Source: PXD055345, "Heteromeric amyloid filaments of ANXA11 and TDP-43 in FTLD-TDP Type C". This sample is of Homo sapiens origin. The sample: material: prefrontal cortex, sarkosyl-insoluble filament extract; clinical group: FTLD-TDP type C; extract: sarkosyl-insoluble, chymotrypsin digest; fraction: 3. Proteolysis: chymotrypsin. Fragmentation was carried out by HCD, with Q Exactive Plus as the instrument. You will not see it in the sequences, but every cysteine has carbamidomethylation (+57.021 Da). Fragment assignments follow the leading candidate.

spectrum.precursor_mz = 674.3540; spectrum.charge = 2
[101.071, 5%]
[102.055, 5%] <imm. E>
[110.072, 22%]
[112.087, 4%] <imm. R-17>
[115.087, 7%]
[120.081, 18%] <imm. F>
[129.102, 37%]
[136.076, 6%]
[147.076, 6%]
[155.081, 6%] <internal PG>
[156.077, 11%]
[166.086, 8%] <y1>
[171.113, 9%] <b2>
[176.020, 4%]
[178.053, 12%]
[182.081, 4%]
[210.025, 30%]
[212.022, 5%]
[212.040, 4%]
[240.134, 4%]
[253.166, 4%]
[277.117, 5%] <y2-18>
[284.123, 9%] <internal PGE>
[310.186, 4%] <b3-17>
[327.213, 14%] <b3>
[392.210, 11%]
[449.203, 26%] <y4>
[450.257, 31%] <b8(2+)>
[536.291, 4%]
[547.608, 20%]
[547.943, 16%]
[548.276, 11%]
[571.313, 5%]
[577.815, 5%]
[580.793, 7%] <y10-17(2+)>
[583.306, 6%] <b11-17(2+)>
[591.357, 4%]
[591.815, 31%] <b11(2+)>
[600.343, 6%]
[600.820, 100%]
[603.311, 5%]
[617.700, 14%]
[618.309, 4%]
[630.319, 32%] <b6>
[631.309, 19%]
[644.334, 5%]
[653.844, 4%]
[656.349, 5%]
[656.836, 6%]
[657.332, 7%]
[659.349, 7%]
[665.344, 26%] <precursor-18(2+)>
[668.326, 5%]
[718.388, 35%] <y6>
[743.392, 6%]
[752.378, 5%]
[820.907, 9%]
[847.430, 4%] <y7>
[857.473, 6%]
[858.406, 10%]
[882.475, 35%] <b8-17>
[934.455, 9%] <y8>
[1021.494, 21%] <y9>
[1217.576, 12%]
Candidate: LGRSSELRPGEF
Confidence in the match: very high, 99%
Modified residues: none | Elemental formula: C58H94N18O19 | Calculated mass: 1346.6943 Da | Cleavages seen: 7 of 11 | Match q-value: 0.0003 | Protein's organism: Homo sapiens | Precursor neutral mass: 1346.693 Da